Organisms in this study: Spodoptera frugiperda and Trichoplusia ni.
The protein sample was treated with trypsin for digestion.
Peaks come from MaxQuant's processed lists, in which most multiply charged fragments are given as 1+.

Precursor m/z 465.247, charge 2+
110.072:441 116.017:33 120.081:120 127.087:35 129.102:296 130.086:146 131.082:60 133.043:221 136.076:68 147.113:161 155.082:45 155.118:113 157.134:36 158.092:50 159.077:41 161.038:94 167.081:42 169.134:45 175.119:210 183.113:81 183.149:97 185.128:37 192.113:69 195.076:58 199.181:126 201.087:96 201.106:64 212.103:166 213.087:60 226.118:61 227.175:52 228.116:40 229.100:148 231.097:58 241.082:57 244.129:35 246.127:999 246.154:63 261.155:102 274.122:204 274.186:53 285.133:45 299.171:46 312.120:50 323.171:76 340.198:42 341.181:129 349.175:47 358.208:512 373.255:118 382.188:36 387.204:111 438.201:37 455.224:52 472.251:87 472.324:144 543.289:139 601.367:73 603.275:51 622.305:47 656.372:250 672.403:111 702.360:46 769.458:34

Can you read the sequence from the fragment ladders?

For the precursor at m/z 465.247 in charge state 2+, the neutral mass is 928.479 Da.

Series: y; read from: C-terminus; start: water plus a proton (19.018):
y1 147.113: +128.095 = K
y2 261.155: +114.042 = N
y3 358.208: +97.053 = P
y4 472.251: +114.043 = N
y5 543.289: +71.038 = A
y6 656.372: +113.083 = L/I
y7 769.458: +113.086 = L/I
Intact peptide (MH+) less the final y ion: 160.03 = C(+57.02)

b series, N-terminal residue first, counted from a proton (1.007):
b2 274.122: +273.115 = a gap that may be C(+57.02) + L/I, or S + W (this step gives no order)
b3 387.204: +113.082 = L/I

Spectrum assigned to C[+57.0215]LLANPNK (calc. 928.480 Da). The steps do not tell L from I, so the letters chosen there are not shown by the ladders.

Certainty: 99%
Interpreted peaks:
a2 246.127
y3 358.208
y1-H2O 129.102
y6 656.372
a1 133.043
b2 274.122
internal NP 212.103
y1 147.113
y1-NH3 130.086
y5 543.289
y3-NH3 341.181
internal LL-CO 199.181
b3 387.204
y2 261.155
y4 472.251
y4-NH3 455.224
internal LL 227.175
internal LAN 299.171
y3-H2O 340.198
y4-NH3++ 228.116
internal LA 185.128
internal LA-CO 157.134
y2-NH3 244.129
y7 769.458